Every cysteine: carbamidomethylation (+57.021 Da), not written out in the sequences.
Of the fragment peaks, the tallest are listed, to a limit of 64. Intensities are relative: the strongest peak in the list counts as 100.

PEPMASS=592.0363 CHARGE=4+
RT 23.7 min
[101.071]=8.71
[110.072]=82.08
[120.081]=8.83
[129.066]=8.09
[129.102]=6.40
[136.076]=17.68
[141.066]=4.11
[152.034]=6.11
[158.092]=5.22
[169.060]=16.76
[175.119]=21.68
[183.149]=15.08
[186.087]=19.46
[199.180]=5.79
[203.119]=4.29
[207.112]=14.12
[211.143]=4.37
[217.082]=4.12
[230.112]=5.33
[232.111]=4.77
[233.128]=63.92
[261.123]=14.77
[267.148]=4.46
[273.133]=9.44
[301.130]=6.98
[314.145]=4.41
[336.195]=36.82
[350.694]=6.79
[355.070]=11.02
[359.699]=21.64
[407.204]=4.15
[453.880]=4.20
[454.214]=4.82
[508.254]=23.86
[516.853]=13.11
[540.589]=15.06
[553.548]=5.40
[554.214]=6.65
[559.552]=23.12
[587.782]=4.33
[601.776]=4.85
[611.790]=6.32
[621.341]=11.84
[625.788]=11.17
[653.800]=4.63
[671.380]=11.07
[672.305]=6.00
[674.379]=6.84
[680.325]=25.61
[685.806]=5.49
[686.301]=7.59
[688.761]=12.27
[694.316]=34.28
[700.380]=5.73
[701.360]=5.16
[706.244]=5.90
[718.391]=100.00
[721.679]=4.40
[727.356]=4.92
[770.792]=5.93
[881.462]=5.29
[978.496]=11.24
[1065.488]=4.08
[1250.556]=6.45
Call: GQQYHRPYGYHPYPLTMTR (prob. 99%)
Calculated mass: 2364.1222 Da
Matched intensity: 66%
Backbone bonds with an ion: 10 of 18
Organism: Salmo salar
Precursor neutral mass: 2364.116 Da
Order not shown by the fragments: G1-Q2, Y4-Y10, M17-T18
Assigned peaks: 175.119 = y1 +R | 407.204 = y3 +MT | 508.254 = y4 +T | 621.341 = y5 +L | 718.391 = y6 +P | 359.699 = y6^2+ | 881.462 = y7 +Y | 978.496 = y8 +P | 727.356 = y17^3+ | 186.087 = b2 +GQ | 314.145 = b3 +Q | 1250.556 = b10 | 625.788 = b10^2+ | 694.316 = b11^2+ +H | 700.380 = y6-18 | 701.360 = y6-17 | 350.694 = y6-18^2+ | 169.060 = b2-17 | 685.806 = b11-17^2+ | 158.092 = a2 | 587.782 = p-17^4+ | 183.149 = PL-28 internal | 211.143 = PL internal | 233.128 = PY-28 internal | 261.123 = PY internal | 273.133 = YH-28 internal | 301.130 = YH internal | 101.071 = Q immonium | 110.072 = H immonium | 136.076 = Y immonium | 686.301 = b11-17^2+ isotope

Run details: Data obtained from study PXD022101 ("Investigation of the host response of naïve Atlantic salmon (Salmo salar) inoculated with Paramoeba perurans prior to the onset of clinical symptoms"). organism=Salmo salar. Experimental condition: material: blood serum. Peptides were produced with trypsin as the protease. Spectra were acquired by HCD fragmentation; the instrument was Q Exactive.